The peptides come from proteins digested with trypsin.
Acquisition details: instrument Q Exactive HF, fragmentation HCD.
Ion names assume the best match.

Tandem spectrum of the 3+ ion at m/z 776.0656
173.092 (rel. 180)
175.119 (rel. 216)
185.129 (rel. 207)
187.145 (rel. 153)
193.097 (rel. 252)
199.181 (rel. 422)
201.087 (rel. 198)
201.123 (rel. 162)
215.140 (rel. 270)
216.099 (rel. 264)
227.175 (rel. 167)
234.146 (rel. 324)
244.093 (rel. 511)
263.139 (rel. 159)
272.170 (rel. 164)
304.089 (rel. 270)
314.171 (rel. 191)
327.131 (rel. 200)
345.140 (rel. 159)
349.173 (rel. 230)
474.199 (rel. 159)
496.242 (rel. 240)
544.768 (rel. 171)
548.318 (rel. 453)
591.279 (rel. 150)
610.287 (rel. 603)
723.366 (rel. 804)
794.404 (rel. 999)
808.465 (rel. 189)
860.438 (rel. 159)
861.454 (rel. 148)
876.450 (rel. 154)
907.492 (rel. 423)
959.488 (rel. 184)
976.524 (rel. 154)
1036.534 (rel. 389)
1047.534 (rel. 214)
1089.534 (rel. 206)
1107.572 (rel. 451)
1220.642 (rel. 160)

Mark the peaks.
y(2) at 234.146 | y(3) at 349.173 | y(4) at 496.242 | y(5) at 610.287 | y(6) at 723.366 | y(7) at 794.404 | y(8) at 907.492 | y(9) at 1036.534 | y(10) at 1107.572 | b(2) at 244.093 | b(3) at 345.140 | b(5) at 591.279 | b(8) at 876.450 | b(3)-H2O at 327.131 | b(4)-H2O at 474.199 | b(9)-H2O at 959.488 | a(2) at 216.099 | AT internal at 173.092 | LA internal at 185.129 | TL-CO internal at 187.145 | AE internal at 201.087 | VT internal at 201.123 | TL internal at 215.140 | ELA internal at 314.171

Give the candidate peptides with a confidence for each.
NETFVTLATELAELAINFDSK, probability 0.99

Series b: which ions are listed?
b2, b3, b5 and b8.

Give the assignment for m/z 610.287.
The peak at m/z 610.287 belongs to y(5), i.e. the last 5 residues (NFDSK), charge 1+.